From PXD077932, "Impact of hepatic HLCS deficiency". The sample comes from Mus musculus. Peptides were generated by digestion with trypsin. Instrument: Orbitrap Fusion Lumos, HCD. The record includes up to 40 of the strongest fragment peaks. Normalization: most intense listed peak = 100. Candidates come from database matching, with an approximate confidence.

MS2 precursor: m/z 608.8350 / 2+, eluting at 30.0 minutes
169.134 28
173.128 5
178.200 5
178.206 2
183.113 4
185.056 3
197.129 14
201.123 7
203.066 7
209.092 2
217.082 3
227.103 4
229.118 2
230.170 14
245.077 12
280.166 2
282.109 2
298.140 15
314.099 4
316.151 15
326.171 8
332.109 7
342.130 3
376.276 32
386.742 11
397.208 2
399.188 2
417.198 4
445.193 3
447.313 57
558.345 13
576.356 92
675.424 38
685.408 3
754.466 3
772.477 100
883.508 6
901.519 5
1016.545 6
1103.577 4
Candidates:
- LSDEPVEAK[TMT6plex] - 99%
Modified residues: a TMT 6/10/11-plex tag on K9 | Calculated mass: 1215.6550 Da | Precursor mass error: +0.4 ppm | Share of listed intensity explained: 97% | Backbone bonds with an ion: 8 of 8 | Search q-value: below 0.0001 | Precursor neutral mass: 1215.655 Da
Explained peaks: 772.477 (y5); 576.356 (y3); 447.313 (y2); 675.424 (y4); 376.276 (y1); 169.134 (int. PV-CO); 298.140 (b3-H2O); 316.151 (b3); 197.129 (int. PV); 230.170 (tag ion); 558.345 (y3-H2O); 245.077 (int. DE); 386.742 (y5^2); 326.171 (int. EPV); 332.109 (int. SDE); 203.066 (int. SD); 201.123 (b2); 1016.545 (y7); 883.508 (y6-H2O); 173.128 (a2); 901.519 (y6); 417.198 (a4); 1103.577 (y8); 227.103 (int. EP); 314.099 (int. SDE-H2O); 183.113 (b2-H2O); 342.130 (int. DEP); 445.193 (b4); 754.466 (y5-H2O); 217.082 (int. DE-CO); 185.056 (int. SD-H2O); 397.208 (int. PVEA); 229.118 (int. VE); 209.092 (int. EP-H2O)